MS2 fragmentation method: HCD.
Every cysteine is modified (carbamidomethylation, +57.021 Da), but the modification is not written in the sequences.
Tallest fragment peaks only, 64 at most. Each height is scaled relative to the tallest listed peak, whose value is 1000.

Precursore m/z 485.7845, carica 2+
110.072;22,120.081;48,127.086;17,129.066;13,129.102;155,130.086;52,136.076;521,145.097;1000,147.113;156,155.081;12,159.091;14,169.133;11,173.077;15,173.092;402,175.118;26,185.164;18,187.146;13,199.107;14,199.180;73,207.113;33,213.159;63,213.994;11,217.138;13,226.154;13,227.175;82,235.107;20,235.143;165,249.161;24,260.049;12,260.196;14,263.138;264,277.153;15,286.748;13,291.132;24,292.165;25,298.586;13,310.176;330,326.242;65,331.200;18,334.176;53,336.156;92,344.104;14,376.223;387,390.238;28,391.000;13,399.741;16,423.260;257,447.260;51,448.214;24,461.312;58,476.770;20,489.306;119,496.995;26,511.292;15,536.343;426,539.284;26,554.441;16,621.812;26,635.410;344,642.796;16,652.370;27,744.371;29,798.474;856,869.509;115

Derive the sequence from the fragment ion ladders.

Neutral precursor mass: 969.554 Da, from m/z 485.7845 at charge 2+.

Series: y; read from: C-terminus; start: water plus a proton (19.018):
y1 147.113: +128.095 = K
y2 310.176: +163.063 = Y
y3 423.260: +113.084 = L/I
y4 536.343: +113.083 = L/I
y5 635.410: +99.067 = V
y6 798.474: +163.064 = Y
y7 869.509: +71.035 = A
Subtracting the last y ion from MH+: 101.05 = T

b ladder as read from the N-terminus, with a proton (1.007) as the base:
b2 173.092: +172.085 = a gap (could be A + T, in either order)
b3 336.156: +163.064 = Y

The peptide that matches is TAYVLLYK, with a calculated mass of 969.554 Da. These steps cannot tell L from I.

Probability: 99%
Ion assignments: 145.097 a2, 798.474 y6, 136.076 immonium Y, 536.343 y4, 173.092 b2, 376.223 int. YVL, 635.410 y5, 310.176 y2, 263.138 int. YV, 423.260 y3, 235.143 int. YV-CO, 147.113 y1, 129.102 y1-H2O, 489.306 int. YVLL, 869.509 y7, 336.156 b3, 227.175 int. LL, 199.180 int. LL-CO, 326.242 int. VLL, 213.159 int. VL, 334.176 int. AYV, 130.086 y1-NH3, 447.260 int. AYVL, 207.113 int. AY-CO, 390.238 int. LLY, 292.165 y2-H2O, 249.161 int. LY-CO, 235.107 int. AY, 185.164 int. VL-CO, 399.741 y6++, 277.153 int. LY, 155.081 b2-H2O